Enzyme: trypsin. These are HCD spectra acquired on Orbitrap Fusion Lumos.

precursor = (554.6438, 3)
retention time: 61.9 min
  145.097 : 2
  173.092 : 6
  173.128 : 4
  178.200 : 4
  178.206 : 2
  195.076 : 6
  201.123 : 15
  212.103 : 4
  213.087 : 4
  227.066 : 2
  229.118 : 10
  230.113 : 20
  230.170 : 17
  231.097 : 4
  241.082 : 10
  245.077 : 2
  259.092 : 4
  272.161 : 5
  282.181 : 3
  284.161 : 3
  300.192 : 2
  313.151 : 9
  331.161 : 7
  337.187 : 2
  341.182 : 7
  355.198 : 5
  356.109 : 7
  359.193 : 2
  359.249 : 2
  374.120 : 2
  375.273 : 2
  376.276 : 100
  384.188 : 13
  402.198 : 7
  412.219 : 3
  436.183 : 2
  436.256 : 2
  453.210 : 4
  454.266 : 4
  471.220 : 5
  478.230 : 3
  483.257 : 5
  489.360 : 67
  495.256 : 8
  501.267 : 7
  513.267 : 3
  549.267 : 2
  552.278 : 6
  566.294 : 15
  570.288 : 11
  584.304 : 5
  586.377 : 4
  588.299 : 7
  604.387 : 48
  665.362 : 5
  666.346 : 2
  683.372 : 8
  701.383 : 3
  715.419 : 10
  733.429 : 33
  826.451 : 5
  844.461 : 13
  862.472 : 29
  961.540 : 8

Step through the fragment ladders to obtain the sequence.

Precursor m/z 554.6438, charge 3+, neutral mass 1660.910 Da.

We read the y series from the C-terminus, starting from water plus a proton (19.018):
y1 376.276: +357.258 = K(+229.16)
y2 489.360: +113.084 = L/I
y3 604.387: +115.027 = D
y4 733.429: +129.042 = E
y5 862.472: +129.043 = E
y6 961.540: +99.068 = V
From: last y ion; to: whole peptide (MH+); difference: 700.38 = a gap (residues unknown)

We read the b series from the N-terminus, starting from a proton (1.007):
b2 230.113: +229.106 = possibly Q + T (order not shown)
b3 331.161: +101.048 = T
b4 402.198: +71.037 = A
b5 501.267: +99.069 = V
b6 588.299: +87.032 = S
b7 701.383: +113.084 = L/I

These steps get as far as <229.106>TAVSLVEEDLK(tmt), leaving the gaps open. L stands for leucine or isoleucine, which have the same mass.

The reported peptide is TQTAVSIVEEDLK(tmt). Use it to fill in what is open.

TQ weighs 229.106, for the gap of 229.106.
Calculated mass 1660.909 Da; observed 1660.910 Da.

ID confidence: secure, 99%
Identified fragments:
ion	m/z
y1+	376.276
y2+	489.360
y3+	604.387
y4+	733.429
y5+	862.472
b2+	230.113
tag ion	230.170
int SI	201.123
y5-H2O+	844.461
b4-H2O+	384.188
b6-H2O+	570.288
int EE-H2O	241.082
y4-H2O+	715.419
int VE	229.118
b3-H2O+	313.151
b7-H2O+	683.372
y6+	961.540
b4+	402.198
b3+	331.161
int EED-H2O	356.109
b6+	588.299
b5+	501.267
int TA	173.092
b5-H2O+	483.257
int TAV	272.161
b2-H2O+	212.103
b2-NH3+	213.087
int SI-CO	173.128
int EE	259.092
int EE-CO	231.097
y3-H2O+	586.377
b7+	701.383
int VSI-H2O	282.181
int TAVS	359.193
int VSI	300.192
int ED-H2O	227.066
y1-NH3+	359.249
int ED	245.077
int TA-CO	145.097
int EED	374.120